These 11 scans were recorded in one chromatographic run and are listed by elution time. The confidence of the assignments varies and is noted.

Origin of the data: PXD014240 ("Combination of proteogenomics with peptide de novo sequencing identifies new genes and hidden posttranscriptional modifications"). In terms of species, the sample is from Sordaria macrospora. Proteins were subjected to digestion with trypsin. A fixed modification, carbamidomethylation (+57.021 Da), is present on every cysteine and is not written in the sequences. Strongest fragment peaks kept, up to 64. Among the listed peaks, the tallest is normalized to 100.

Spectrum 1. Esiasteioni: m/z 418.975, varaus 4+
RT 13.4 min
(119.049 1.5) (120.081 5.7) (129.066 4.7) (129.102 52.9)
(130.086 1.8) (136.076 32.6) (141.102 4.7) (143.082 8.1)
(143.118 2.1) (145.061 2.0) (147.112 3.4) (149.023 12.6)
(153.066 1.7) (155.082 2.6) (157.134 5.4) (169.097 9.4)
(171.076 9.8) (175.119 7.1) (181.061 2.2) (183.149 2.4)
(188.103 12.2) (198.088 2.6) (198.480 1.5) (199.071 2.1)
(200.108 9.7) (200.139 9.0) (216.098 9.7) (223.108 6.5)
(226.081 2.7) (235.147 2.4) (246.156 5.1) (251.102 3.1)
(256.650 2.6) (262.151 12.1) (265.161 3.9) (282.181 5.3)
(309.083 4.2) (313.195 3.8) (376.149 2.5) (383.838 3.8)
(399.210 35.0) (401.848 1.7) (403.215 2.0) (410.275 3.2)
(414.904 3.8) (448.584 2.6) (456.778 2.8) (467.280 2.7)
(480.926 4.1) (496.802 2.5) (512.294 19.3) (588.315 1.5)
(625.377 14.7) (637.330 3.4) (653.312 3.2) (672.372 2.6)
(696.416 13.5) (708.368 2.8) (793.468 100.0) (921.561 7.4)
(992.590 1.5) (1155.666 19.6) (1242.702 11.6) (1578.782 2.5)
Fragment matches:
175.119  y1
262.151  y2
399.210  y3
200.108  y3++
512.294  y4
256.650  y4++
625.377  y5
313.195  y5++
696.416  y6
793.468  y7
265.161  y7+++
921.561  y8
992.590  y9
496.802  y9++
1155.666  y10
1242.702  y11
414.904  y11+++
672.372  y12++
448.584  y12+++
216.098  b2
198.088  b2-H2O
199.071  b2-NH3
188.103  a2
141.102  PA-CO internal
169.097  PA internal
200.139  AK internal
223.108  SY-CO internal
251.102  SY internal
282.181  PAL internal
410.275  KPAL internal
136.076  imm(Y)
Putative peptide: NTNTSYAKPALIHSR - 99%
Mods: none

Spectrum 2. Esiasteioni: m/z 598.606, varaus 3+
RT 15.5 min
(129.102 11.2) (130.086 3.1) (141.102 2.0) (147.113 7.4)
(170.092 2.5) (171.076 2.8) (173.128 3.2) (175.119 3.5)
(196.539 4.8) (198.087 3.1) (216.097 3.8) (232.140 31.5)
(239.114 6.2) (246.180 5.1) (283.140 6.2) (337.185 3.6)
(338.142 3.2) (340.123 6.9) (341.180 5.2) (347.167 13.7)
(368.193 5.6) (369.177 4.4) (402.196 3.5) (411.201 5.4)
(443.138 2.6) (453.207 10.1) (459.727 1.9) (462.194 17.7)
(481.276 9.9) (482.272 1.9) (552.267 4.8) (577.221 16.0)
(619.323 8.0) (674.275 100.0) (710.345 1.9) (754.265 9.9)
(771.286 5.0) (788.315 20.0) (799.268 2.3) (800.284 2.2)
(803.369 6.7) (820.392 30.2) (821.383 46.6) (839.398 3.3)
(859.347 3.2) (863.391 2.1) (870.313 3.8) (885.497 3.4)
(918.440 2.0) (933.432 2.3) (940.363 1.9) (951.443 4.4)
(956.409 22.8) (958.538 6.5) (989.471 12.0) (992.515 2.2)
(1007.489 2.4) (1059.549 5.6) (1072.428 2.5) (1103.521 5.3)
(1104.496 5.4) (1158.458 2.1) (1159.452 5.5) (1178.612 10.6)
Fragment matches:
175.119  y1
232.140  y2
347.167  y3
462.194  y4
577.221  y5
674.275  y6
788.315  y7
859.347  y8
956.409  y9
1158.458  y11
216.097  b2
771.286  y7-NH3
198.087  b2-H2O
368.193  b4-H2O
369.177  b4-NH3
481.276  b5-H2O
619.323  b6-NH3
820.392  b8-H2O
821.383  b8-NH3
989.471  b10-NH3
283.140  PAN internal
340.123  HSD internal
443.138  PDDD internal
453.207  LHSD internal
Putative peptide: QSAVLHSDPANPDDDGR - 99%
Mods: none

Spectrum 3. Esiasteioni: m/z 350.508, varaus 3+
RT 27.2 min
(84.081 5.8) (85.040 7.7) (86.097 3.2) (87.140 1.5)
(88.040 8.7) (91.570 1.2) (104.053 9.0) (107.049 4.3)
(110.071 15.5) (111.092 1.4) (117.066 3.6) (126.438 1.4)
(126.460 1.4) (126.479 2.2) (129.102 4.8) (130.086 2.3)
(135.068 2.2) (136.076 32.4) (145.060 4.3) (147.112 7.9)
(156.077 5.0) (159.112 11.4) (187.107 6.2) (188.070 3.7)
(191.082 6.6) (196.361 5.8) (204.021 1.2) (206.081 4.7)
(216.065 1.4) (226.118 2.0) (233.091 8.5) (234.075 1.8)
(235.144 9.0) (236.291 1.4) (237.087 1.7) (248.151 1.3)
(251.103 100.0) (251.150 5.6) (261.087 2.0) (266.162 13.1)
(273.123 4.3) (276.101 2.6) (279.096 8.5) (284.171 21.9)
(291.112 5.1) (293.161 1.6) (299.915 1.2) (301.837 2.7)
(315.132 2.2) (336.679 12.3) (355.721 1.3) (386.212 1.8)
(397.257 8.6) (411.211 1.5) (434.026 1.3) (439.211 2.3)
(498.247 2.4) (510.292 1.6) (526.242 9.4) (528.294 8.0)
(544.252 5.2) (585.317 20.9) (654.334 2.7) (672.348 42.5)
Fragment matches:
147.112  y1
284.171  y2
397.257  y3
528.294  y4
585.317  y5
293.161  y5++
672.348  y6
336.679  y6++
386.212  y7++
279.096  b2
129.102  y1-H2O
130.086  y1-NH3
266.162  y2-H2O
654.334  y6-H2O
261.087  b2-H2O
88.040  a1
251.103  a2
117.066  SG-CO internal
145.060  SG internal
159.112  VS-CO internal
187.107  VS internal
251.150  IH internal
276.101  SGM internal
439.211  GMIH internal
84.081  imm(K-NH3)
86.097  imm(L/I)
104.053  imm(M)
110.071  imm(H)
136.076  imm(Y)
Putative peptide: DYVSGMIHK - 99%
Mods: none

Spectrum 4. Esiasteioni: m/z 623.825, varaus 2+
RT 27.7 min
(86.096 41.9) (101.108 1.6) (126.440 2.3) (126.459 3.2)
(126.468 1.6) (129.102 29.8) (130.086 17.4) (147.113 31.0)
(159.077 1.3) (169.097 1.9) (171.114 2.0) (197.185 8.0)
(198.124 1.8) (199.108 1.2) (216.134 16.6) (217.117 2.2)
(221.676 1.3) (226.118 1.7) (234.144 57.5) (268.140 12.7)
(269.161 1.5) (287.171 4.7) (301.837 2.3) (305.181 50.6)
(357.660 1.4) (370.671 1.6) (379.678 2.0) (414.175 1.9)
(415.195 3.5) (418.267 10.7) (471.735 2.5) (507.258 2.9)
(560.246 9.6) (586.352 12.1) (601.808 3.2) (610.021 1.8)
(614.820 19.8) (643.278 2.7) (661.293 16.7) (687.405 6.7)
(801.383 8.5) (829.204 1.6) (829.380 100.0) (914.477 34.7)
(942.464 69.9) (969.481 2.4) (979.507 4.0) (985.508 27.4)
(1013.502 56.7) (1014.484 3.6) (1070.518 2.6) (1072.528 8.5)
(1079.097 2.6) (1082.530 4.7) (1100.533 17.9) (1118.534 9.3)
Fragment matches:
147.113  y1
234.144  y2
305.181  y3
418.267  y4
586.352  y6
687.405  y7
979.507  y9
268.140  b2
560.246  b4
661.293  b5
379.678  b6++
829.380  b7
415.195  b7++
942.464  b8
471.735  b8++
1013.502  b9
507.258  b9++
1100.533  b10
129.102  y1-H2O
130.086  y1-NH3
216.134  y2-H2O
217.117  y2-NH3
287.171  y3-H2O
414.175  b3-NH3
643.278  b5-H2O
370.671  b6-H2O++
1082.530  b10-H2O
801.383  a7
914.477  a8
985.508  a9
614.820  p-H2O++
159.077  AS internal
169.097  PA internal
171.114  TP-CO internal
199.108  TP internal
86.096  imm(L/I)
101.108  imm(K)
Putative peptide: (pyro)-QRYETPAIASK - 99%
Mods: cyclisation to pyroglutamate on the N-terminus

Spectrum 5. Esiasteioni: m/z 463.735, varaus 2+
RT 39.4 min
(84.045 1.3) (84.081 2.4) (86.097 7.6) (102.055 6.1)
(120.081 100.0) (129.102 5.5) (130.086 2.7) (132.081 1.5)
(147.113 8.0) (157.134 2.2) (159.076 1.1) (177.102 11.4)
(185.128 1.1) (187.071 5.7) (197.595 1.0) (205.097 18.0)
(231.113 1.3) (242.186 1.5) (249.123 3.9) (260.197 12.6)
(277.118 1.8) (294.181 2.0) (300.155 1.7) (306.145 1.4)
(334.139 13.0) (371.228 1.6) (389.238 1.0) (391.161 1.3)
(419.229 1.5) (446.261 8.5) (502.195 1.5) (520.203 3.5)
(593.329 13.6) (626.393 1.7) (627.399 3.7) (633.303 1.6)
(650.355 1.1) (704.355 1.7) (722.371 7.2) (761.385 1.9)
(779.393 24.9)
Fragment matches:
147.113  y1
260.197  y2
389.238  y3
446.261  y4
593.329  y5
722.371  y6
779.393  y7
205.097  b2
334.139  b3
129.102  y1-H2O
130.086  y1-NH3
242.186  y2-H2O
371.228  y3-H2O
704.355  y6-H2O
761.385  y7-H2O
177.102  a2
306.145  a3
159.076  GE-CO internal
187.071  GE internal
249.123  EF-CO internal
277.118  EF internal
300.155  GEI internal
391.161  GEFG internal
84.045  imm(E-H2O)
84.081  imm(K-NH3)
86.097  imm(L/I)
102.055  imm(E)
120.081  imm(F)
Putative peptide: FGEFGEIK - 99%
Mods: none

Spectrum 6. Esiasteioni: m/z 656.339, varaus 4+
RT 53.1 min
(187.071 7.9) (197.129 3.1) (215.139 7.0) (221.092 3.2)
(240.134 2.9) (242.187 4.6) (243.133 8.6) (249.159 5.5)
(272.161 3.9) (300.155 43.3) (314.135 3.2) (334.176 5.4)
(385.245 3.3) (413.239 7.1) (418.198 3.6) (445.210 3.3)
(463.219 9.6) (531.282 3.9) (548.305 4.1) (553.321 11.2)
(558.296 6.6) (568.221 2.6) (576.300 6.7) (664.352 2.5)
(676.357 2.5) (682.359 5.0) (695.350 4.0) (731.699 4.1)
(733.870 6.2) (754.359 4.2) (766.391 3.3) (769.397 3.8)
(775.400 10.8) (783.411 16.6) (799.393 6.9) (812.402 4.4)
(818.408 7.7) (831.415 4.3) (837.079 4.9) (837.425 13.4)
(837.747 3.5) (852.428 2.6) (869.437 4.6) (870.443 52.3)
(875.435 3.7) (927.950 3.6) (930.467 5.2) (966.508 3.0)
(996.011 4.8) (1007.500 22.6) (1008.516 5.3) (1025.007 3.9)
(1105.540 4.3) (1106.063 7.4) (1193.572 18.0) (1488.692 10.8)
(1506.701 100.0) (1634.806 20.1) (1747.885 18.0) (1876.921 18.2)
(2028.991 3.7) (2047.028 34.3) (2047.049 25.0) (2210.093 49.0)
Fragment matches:
553.321  y5
682.359  y6
783.411  y7
870.443  y8
1007.500  y9
1193.572  y10
1506.701  y13
1634.806  y14
1747.885  y15
1876.921  y16
2047.028  y18
2210.093  y19
1105.540  y19++
837.079  y22+++
300.155  b3
413.239  b4
576.300  b5
664.352  y6-H2O
766.391  y7-NH3
852.428  y8-H2O
1488.692  y13-H2O
558.296  b5-H2O
272.161  a3
385.245  a4
548.305  a5
187.071  GE internal
215.139  EL-CO internal
221.092  YG internal
242.187  LK internal
243.133  EL internal
314.135  PSE internal
334.176  LYG internal
463.219  GELY internal
Putative peptide: LGELYGLELKPSEWHSTEGHALR - 99%
Mods: none

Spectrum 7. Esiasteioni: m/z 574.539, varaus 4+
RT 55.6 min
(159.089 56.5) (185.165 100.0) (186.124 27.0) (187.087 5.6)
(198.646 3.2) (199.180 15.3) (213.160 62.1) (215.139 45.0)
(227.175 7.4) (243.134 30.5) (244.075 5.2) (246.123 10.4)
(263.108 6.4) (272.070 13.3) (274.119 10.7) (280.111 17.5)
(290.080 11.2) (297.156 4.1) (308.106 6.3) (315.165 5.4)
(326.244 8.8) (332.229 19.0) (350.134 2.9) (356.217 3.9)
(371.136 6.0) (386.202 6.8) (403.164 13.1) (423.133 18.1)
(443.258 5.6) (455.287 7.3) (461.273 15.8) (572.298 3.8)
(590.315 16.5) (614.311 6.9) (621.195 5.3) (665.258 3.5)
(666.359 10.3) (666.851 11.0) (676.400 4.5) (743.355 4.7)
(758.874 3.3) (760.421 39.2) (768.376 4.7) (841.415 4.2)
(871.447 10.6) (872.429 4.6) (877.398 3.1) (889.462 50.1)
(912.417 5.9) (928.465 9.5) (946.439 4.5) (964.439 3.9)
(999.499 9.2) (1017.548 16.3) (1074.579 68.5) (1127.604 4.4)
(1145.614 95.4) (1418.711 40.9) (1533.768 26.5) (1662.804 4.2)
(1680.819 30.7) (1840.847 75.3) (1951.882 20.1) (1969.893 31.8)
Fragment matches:
332.229  y3
461.273  y4
590.315  y5
760.421  y7
889.462  y8
297.156  y8+++
1017.548  y9
1074.579  y10
1145.614  y11
666.359  y12++
1418.711  y13
1533.768  y14
1680.819  y15
1840.847  y16
1969.893  y17
213.160  b2
326.244  b3
455.287  b4
877.398  b7
964.439  b8
768.376  b13++
443.258  y4-H2O
572.298  y5-H2O
871.447  y8-H2O
872.429  y8-NH3
1127.604  y11-H2O
758.874  y14-NH3++
1662.804  y15-H2O
912.417  y16-NH3++
1951.882  y17-H2O
946.439  b8-H2O
185.165  a2
186.124  GK internal
199.180  LL-CO internal
215.139  LE-CO internal
227.175  LL internal
243.134  LE internal
246.123  SW-CO internal
272.070  EC-H2O internal
274.119  SW internal
280.111  CF-CO internal
290.080  EC internal
308.106  CF internal
315.165  GKE internal
350.134  FDS internal
356.217  LLE internal
386.202  AGKE internal
403.164  LEC internal
423.133  CFD internal
159.089  imm(W)
Putative peptide: VLLECFDSWAGKEGLEEGKK - 99%
Mods: only the fixed ones

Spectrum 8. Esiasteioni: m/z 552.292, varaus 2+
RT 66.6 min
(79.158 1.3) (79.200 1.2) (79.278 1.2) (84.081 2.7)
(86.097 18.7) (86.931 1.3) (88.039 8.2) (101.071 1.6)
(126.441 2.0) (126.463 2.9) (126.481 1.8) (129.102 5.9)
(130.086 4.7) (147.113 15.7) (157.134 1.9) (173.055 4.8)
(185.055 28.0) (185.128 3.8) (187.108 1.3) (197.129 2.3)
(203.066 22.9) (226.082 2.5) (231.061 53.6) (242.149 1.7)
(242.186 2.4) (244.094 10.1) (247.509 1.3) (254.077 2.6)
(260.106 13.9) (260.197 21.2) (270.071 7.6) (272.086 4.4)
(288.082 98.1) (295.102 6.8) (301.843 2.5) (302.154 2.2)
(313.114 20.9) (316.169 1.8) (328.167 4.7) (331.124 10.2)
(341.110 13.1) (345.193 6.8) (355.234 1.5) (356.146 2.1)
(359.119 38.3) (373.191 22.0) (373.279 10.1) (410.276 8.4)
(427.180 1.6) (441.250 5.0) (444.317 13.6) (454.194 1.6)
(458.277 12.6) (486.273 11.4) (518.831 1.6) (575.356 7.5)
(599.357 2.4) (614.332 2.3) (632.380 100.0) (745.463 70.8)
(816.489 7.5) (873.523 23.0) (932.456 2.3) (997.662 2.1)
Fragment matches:
147.113  y1
260.197  y2
373.279  y3
444.317  y4
575.356  y5
632.380  y6
745.463  y7
873.523  y9
231.061  b2
288.082  b3
359.119  b4
129.102  y1-H2O
130.086  y1-NH3
242.186  y2-H2O
270.071  b3-H2O
341.110  b4-H2O
454.194  b5-H2O
88.039  a1
203.066  a2
331.124  a4
157.134  AL-CO internal
173.055  DG internal
185.128  AL internal
242.149  GAL internal
244.094  DGA internal
260.106  GMA internal
302.154  LGM internal
316.169  MAL internal
373.191  ALGM internal
84.081  imm(K-NH3)
86.097  imm(L/I)
Putative peptide: DDGALGMALLK - 99%
Mods: none

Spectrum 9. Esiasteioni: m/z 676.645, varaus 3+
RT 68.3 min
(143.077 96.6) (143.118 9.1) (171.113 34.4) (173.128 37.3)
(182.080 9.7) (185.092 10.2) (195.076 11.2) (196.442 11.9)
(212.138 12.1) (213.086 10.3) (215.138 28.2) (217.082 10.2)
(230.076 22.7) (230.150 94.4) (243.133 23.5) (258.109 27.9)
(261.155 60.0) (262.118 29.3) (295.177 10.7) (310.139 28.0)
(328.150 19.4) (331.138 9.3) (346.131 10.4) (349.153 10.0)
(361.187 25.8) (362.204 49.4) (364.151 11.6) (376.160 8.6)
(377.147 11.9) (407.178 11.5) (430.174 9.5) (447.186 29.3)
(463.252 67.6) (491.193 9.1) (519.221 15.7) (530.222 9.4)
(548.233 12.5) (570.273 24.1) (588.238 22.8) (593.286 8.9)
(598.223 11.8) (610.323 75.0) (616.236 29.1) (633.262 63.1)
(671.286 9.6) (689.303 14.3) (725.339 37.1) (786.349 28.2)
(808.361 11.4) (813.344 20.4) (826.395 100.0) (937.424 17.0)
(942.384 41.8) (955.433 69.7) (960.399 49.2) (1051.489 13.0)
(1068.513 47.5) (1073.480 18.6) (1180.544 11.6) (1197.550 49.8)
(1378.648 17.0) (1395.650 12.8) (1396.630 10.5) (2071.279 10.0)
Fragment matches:
261.155  y2
362.204  y3
463.252  y4
610.323  y5
725.339  y6
826.395  y7
955.433  y8
1068.513  y9
1197.550  y10
1395.650  y12
258.109  b3
519.221  b6
633.262  b7
960.399  b10
1073.480  b11
593.286  y5-NH3
937.424  y8-H2O
1051.489  y9-NH3
1180.544  y10-NH3
1378.648  y12-NH3
616.236  b7-NH3
813.344  b9-H2O
942.384  b10-H2O
212.138  TK-H2O internal
215.138  EL-CO internal
217.082  TD internal
230.076  DGG internal
230.150  TK internal
243.133  EL internal
262.118  FN internal
310.139  PTE-H2O internal
328.150  PTE internal
364.151  TDF internal
376.160  GGFN internal
377.147  DGGF internal
570.273  PTELE internal
Putative peptide: AADGGFNPTELETDFTTKN - 99%
Mods: none

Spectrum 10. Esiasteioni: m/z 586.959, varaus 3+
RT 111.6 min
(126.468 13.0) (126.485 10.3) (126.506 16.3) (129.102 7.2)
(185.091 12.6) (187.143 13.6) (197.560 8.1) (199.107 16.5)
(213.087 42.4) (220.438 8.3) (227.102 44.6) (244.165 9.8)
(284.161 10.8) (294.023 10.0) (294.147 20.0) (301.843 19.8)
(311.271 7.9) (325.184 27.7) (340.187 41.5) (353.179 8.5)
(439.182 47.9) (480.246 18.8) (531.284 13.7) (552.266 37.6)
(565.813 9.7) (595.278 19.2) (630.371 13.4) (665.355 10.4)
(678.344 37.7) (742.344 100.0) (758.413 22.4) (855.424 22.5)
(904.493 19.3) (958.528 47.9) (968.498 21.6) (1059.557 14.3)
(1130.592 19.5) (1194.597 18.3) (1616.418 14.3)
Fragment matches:
294.147  y2
480.246  y4
595.278  y5
742.344  y6
855.424  y7
968.498  y8
1194.597  y10
353.179  b4
129.102  y1-H2O
678.344  y6-CH4SO
325.184  a4
340.187  PEL internal
439.182  PDPE internal
552.266  PDPEL internal
Putative peptide: (pyro)-QGALPDPELIFDSVM(ox)K - 99%
Mods: cyclisation to pyroglutamate on the N-terminus and oxidation on M15

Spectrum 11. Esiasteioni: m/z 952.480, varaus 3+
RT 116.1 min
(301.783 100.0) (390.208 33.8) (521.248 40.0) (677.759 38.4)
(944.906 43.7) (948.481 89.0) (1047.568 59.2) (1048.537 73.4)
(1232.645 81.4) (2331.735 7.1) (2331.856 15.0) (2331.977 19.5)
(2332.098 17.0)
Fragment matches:
390.208  y3
521.248  y4
948.481  y8
1047.568  y9
1232.645  y11
Putative peptide: LFTLLDGTDNSEFAVNAVNSLLMQSR - 60%